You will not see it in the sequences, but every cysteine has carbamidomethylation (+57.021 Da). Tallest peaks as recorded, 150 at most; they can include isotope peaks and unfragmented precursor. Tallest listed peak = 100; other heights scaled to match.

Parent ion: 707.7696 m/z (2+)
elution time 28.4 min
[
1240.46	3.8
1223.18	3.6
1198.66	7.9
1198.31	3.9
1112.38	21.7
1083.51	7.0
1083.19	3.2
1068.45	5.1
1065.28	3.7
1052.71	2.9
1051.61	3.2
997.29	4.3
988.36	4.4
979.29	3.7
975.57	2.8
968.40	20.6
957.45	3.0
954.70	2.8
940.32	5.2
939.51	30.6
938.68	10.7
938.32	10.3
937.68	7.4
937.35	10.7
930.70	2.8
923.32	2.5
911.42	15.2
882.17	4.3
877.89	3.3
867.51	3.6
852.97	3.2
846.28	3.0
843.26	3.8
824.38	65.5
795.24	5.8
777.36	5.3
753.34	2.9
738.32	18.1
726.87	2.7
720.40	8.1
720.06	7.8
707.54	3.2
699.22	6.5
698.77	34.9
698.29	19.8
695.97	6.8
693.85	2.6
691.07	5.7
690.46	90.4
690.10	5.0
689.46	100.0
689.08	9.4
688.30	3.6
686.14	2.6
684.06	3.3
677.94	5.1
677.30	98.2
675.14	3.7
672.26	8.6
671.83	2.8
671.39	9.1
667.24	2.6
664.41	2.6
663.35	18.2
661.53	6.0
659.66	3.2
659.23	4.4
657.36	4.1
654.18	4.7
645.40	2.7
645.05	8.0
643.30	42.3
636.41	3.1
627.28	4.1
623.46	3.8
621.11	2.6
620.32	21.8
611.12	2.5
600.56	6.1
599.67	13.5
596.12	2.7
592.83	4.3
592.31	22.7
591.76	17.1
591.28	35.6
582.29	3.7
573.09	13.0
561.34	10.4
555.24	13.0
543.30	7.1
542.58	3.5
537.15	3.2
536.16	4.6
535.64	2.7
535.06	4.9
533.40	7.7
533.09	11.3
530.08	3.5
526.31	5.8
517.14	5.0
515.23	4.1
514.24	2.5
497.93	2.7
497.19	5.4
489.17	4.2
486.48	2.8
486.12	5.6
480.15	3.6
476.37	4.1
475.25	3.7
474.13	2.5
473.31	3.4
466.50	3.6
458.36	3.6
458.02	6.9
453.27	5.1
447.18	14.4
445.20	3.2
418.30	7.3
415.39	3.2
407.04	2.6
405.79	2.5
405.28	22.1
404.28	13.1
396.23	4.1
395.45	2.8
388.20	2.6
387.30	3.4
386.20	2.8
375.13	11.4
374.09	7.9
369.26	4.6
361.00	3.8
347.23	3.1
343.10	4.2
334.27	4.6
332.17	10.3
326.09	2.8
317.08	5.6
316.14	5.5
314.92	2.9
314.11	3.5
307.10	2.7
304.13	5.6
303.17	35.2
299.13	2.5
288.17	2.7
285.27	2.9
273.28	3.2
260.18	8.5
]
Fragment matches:
y2: 303.17
y3: 418.30
y5: 620.32
y6: 677.30
y7: 824.38
y8: 911.42
y9: 968.40
y10: 1083.51
y11++: 599.67
b3: 332.17
b4: 447.18
b6: 591.28
b7: 738.32
b8: 795.24
b10: 997.29
b11: 1112.38
b12: 1240.46
y4-H2O: 515.23
b3-H2O: 314.11
precursor-H2O++: 698.77
Potential peptides:
#1 TDDDGSFGSDDQR [near certain]
PTMs: none
Monoisotopic mass: 1413.5280 Da
Intensity explained: 32%
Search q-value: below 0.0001
Taxon: Prymnesium parvum
Precursor neutral mass: 1413.525 Da
Stretches of unproven order: T1-D2, S9-D10

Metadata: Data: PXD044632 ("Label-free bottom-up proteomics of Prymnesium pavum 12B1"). This sample is of Prymnesium parvum origin. The digesting enzyme was trypsin. Acquired on Orbitrap Fusion with CID. Low-resolution MS/MS; allow 0.5 m/z on fragment masses.